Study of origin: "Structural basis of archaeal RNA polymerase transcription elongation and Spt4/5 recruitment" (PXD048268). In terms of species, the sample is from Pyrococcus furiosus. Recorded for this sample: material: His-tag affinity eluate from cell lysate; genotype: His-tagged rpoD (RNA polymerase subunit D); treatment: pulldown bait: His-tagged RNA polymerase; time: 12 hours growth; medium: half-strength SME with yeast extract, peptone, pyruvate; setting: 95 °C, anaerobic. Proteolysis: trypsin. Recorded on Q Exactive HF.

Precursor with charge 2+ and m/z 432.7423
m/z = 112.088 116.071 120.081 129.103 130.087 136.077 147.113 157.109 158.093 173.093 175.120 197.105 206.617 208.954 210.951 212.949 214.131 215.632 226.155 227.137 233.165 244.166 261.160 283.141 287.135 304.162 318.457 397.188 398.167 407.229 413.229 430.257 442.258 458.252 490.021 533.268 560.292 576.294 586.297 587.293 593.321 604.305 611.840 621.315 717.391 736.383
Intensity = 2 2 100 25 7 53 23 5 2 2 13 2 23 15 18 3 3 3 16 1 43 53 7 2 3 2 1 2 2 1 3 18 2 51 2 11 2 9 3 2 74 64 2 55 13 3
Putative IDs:
1) RGPFYPK, very likely, 95%
Chemical formula: C42H61N11O9
Calculated mass: 863.4654 Da
Precursor mass error: +5.4 ppm
Bonds covered: 4 of 6
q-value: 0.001
Protein match: Large ribosomal subunit protein uL13 (rpl13, Q8U0E6)
Protein's organism: Pyrococcus furiosus
Observed mass: 863.470 Da
Fragment ions: 112.088 is imm(R-NH3) | 120.081 is imm(F) | 129.103 is y1-H2O | 130.087 is y1-NH3 | 136.077 is imm(Y) | 147.113 is y1 | 197.105 is b2-NH3 | 214.131 is b2 | 226.155 is y2-H2O | 227.137 is y2-NH3 | 244.166 is y2 | 407.229 is y3 | 430.257 is a4 | 458.252 is b4 | 593.321 is a5 | 621.315 is b5